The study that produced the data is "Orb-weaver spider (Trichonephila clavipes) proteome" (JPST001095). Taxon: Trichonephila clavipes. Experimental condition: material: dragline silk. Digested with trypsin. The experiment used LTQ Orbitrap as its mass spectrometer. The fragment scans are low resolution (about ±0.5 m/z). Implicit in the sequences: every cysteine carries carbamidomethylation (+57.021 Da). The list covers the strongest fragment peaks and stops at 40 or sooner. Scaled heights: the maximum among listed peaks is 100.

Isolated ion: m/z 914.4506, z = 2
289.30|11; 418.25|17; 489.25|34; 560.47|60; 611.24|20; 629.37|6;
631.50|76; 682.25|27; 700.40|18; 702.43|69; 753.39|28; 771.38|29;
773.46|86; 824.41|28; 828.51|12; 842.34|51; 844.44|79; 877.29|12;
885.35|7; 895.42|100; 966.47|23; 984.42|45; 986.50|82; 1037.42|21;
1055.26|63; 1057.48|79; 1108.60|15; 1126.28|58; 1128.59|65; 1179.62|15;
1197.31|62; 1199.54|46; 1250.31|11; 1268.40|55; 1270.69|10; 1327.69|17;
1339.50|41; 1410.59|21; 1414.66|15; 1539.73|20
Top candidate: LGRGGDSGAAAAAAAAAAADGR
Chance of being right: 90%
Elemental formula: C72H122N28O28
Calculated monoisotopic mass: 1826.8983 Da
Protein match: Major ampullate spidroin 3B variant 3 (MaSp3B3, A0A8X6WIM3)
Taxon: Trichonephila clavipes
Specificity: one end was not made by the enzyme
Assigned peaks: 418.25 (y4); 489.25 (y5); 560.47 (y6); 631.50 (y7); 702.43 (y8); 773.46 (y9); 844.44 (y10); 986.50 (y12); 1057.48 (y13); 1128.59 (y14); 700.40 (b8); 771.38 (b9); 842.34 (b10); 984.42 (b12); 1055.26 (b13); 1268.40 (b16); 1339.50 (b17); 1410.59 (b18); 682.25 (b8-H2O); 753.39 (b9-H2O); 824.41 (b10-H2O); 895.42 (b11-H2O); 966.47 (b12-H2O); 1037.42 (b13-H2O); 1108.60 (b14-H2O); 1179.62 (b15-H2O); 885.35 (a11)